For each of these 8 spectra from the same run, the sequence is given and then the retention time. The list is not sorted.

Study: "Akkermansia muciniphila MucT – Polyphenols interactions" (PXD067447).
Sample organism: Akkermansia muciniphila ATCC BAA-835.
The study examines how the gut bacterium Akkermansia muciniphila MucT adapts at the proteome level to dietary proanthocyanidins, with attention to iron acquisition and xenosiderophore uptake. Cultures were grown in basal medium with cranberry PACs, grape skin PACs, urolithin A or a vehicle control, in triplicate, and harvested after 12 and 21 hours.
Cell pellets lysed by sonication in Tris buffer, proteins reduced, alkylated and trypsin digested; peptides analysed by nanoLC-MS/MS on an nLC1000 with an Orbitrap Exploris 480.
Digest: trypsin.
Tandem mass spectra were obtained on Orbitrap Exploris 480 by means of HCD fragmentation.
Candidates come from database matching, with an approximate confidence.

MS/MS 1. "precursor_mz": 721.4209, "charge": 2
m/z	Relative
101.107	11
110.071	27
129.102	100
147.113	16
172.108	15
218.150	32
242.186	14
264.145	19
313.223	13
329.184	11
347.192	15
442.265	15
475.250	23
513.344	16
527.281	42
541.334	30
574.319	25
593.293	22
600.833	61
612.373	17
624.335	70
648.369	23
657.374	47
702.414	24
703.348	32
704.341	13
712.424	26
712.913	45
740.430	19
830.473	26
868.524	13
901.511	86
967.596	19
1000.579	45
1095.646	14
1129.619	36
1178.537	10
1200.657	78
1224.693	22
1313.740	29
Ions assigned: 147.113: y1 +K, 218.150: y2 +A, 347.192: y3 +E, 475.250: y4 +Q, 574.319: y5 +V, 702.414: y6 +K, 830.473: y7 +Q, 901.511: y8 +A, 1000.579: y9 +V, 1129.619: y10 +E, 1200.657: y11 +A, 600.833: y11++, 1313.740: y12 +L, 657.374: y12++, 242.186: b2 +KL, 313.223: b3 +A, 442.265: b4 +E, 541.334: b5 +V, 612.373: b6 +A, 740.430: b7 +Q, 868.524: b8 +K, 967.596: b9 +V, 1095.646: b10 +Q, 1224.693: b11 +E, 648.369: b12++ +A, 129.102: y1-H2O, 329.184: y3-H2O, 101.107: a1, 712.913: p-NH3++
Candidates, best first:
- KLAEVAQKVQEAK (almost certain, 99%)
RT (min): 11.5

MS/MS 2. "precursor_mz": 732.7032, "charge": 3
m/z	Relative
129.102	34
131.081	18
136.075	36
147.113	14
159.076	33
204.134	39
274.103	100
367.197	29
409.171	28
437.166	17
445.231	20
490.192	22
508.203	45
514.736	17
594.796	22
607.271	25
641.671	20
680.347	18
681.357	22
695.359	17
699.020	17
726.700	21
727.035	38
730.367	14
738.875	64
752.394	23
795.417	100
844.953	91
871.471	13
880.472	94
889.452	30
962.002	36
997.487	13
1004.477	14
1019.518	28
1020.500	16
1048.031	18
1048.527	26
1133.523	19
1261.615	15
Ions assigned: 147.113: y1 +K, 204.134: y2 +G, 367.197: y3 +Y, 681.357: y6 +SNL, 752.394: y7 +A, 889.452: y8 +H, 445.231: y8++, 1004.477: y9 +D, 1133.523: y10 +E, 1261.615: y11 +K, 695.359: y12++ +K, 738.875: y13++ +S, 795.417: y14++ +I, 844.953: y15++ +V, 880.472: y16++ +A, 962.002: y17++ +Y, 641.671: y17+++, 1019.518: y18++ +D, 1048.031: y19++ +G, 699.020: y19+++, 159.076: b2 +TG, 274.103: b3 +D, 437.166: b4 +Y, 508.203: b5 +A, 607.271: b6 +V, 129.102: y1-H2O, 730.367: y13-NH3++, 871.471: y16-H2O++, 490.192: b5-H2O, 131.081: a2, 409.171: a4, 726.700: p-H2O+++, 136.075: Imm-Y, 727.035: p-H2O+++ iso1, 1048.527: y19++ iso1
Candidates, best first:
- TGDYAVISKKEDHASNLYGK (almost certain, 99%)
RT (min): 15.0

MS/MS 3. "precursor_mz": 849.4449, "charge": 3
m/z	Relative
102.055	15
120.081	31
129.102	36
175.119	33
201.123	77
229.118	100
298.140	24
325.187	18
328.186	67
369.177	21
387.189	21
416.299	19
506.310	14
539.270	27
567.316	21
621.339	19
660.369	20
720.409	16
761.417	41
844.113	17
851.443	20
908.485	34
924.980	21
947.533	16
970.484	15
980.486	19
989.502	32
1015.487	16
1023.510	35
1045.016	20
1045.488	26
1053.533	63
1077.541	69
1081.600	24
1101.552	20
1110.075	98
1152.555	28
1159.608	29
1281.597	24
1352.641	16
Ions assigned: 175.119: y1 +R, 416.299: y3 +LK, 660.369: y5 +ED, 761.417: y6 +T, 908.485: y7 +F, 1023.510: y8 +D, 1152.555: y9 +E, 1281.597: y10 +E, 1352.641: y11 +A, 924.980: y15++, 989.502: y16++ +E, 1053.533: y17++ +Q, 1110.075: y18++ +L, 1159.608: y19++ +V, 229.118: b2 +DL, 328.186: b3 +V, 1081.600: b9, 980.486: y16-H2O++, 1045.016: y17-NH3++, 1101.552: y18-NH3++, 201.123: a2, 102.055: Imm-E, 120.081: Imm-F
Candidates, best first:
- DLVLQELRNLAEEDFTEDLKR (almost certain, 99%)
RT (min): 50.2

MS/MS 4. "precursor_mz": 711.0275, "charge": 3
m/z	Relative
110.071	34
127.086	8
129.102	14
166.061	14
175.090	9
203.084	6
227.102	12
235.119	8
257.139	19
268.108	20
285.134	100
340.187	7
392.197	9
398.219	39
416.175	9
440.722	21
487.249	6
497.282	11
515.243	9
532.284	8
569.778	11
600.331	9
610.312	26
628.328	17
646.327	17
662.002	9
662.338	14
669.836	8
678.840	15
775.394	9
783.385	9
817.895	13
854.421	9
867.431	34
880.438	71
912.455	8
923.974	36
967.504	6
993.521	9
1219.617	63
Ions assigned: 532.284: y6, 646.327: y7 +N, 783.385: y8 +H, 392.197: y8++, 880.438: y9 +P, 440.722: y9++, 993.521: y10 +I, 1219.617: y12 +PE, 610.312: y12++, 678.840: y13++ +H, 817.895: y15++ +MF, 867.431: y16++ +V, 923.974: y17++ +I, 662.002: y18+++ +H, 285.134: b2 +FH, 398.219: b3 +I, 497.282: b4 +V, 628.328: b5 +M, 775.394: b6 +F, 912.455: b7 +H, 569.778: b9++ +PE, 669.836: y13-H2O++, 257.139: a2, 600.331: a5, 227.102: internal-PE, 235.119: internal-HP, 340.187: internal-PEI, 416.175: internal-MFH, 515.243: internal-VMFH, 110.071: Imm-H, 662.338: y18+++ iso1
Candidates, best first:
- FHIVMFHPEIPHNTGAAGR (almost certain, 99%)
RT (min): 27.5

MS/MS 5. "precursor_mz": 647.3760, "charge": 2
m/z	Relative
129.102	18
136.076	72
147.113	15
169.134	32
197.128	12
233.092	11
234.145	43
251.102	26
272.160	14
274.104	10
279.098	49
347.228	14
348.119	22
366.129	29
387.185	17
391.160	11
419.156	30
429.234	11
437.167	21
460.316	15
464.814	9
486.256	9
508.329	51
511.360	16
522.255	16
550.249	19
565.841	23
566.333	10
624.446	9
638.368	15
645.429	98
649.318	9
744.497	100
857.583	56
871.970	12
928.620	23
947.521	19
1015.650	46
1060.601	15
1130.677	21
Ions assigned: 147.113: y1 +K, 234.145: y2 +S, 347.228: y3 +I, 460.316: y4 +L, 645.429: y6 +GK, 744.497: y7 +V, 857.583: y8 +L, 928.620: y9 +A, 464.814: y9++, 1015.650: y10 +S, 508.329: y10++, 1130.677: y11 +D, 565.841: y11++, 279.098: b2 +YD, 366.129: b3 +S, 437.167: b4 +A, 550.249: b5 +L, 649.318: b6 +V, 947.521: b9 +GKL, 1060.601: b10 +I, 129.102: y1-H2O, 348.119: b3-H2O, 419.156: b4-H2O, 251.102: a2, 522.255: a5, 638.368: p-H2O++, 272.160: internal-SAL, 274.104: internal-DSA, 387.185: internal-DSAL, 136.076: Imm-Y
Candidates, best first:
- YDSALVGKLISK (almost certain, 99%)
RT (min): 27.2

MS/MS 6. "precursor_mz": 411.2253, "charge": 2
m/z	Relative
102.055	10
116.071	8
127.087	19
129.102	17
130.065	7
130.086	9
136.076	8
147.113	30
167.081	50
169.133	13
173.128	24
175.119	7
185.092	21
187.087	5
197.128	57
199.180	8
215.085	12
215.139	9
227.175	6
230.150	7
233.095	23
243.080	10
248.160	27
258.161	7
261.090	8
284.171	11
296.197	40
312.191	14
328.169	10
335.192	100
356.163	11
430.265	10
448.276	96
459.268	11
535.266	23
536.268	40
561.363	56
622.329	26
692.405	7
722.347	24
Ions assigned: 147.113: y1 +K, 248.160: y2 +T, 335.192: y3 +S, 448.276: y4 +L, 561.363: y5 +I, 692.405: y6 +M, 261.090: b2 +EM, 129.102: y1-H2O, 130.086: y1-NH3, 230.150: y2-H2O, 430.265: y4-H2O, 243.080: b2-H2O, 356.163: b3-H2O, 102.055: a1, 233.095: a2, 199.180: internal-IL-CO, 227.175: internal-IL
Candidates, best first:
- EMILSTK (almost certain, 99%)
RT (min): 16.9

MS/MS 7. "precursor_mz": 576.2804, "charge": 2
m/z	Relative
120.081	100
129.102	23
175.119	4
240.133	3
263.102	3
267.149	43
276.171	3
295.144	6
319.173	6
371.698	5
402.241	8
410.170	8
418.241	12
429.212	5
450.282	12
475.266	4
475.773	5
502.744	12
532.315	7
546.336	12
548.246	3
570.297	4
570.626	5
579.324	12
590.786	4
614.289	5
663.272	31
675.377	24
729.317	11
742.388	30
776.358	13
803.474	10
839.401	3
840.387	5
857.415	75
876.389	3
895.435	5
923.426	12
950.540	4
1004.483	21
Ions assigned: 450.282: y3 +FRK, 579.324: y4 +E, 742.388: y5 +Y, 371.698: y5++, 857.415: y6 +D, 429.212: y6++, 1004.483: y7 +F, 502.744: y7++, 295.144: b2 +FF, 410.170: b3 +D, 129.102: y1-H2O, 839.401: y6-H2O, 840.387: y6-NH3, 267.149: a2, 263.102: internal-FD, 120.081: Imm-F
Candidates, best first:
- FFDYEFRK (almost certain, 99%)
Probably co-isolated: RDFEDIFKEKVGSR, charge 3, m/z 575.97; its peaks: 175.119: y1, 319.173: y3, 418.241: y4, 546.336: y5, 548.246: b4, 663.272: b5, 675.377: y6, 776.358: b6, 803.474: y7, 923.426: b7, 950.540: y8
RT (min): 26.6

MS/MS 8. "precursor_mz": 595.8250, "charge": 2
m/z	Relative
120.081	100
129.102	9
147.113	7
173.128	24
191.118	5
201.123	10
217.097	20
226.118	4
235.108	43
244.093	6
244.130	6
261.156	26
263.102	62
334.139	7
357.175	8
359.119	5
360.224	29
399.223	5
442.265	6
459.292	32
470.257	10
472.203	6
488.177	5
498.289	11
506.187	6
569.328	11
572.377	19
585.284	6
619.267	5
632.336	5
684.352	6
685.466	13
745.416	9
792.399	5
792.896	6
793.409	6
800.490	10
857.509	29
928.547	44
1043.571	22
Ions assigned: 147.113: y1 +K, 261.156: y2 +N, 360.224: y3 +V, 459.292: y4 +V, 572.377: y5 +I, 685.466: y6 +L, 800.490: y7 +D, 857.509: y8 +G, 928.547: y9 +A, 1043.571: y10 +D, 263.102: b2 +FD, 334.139: b3 +A, 506.187: b5 +GD, 619.267: b6 +L, 129.102: y1-H2O, 244.130: y2-NH3, 442.265: y4-NH3, 488.177: b5-H2O, 235.108: a2, 244.093: internal-DAG, 357.175: internal-AGDL, 359.119: internal-DAGD, 399.223: internal-GDLI, 120.081: Imm-F
Candidates, best first:
- FDAGDLIVVNK (almost certain, 99%)
RT (min): 31.4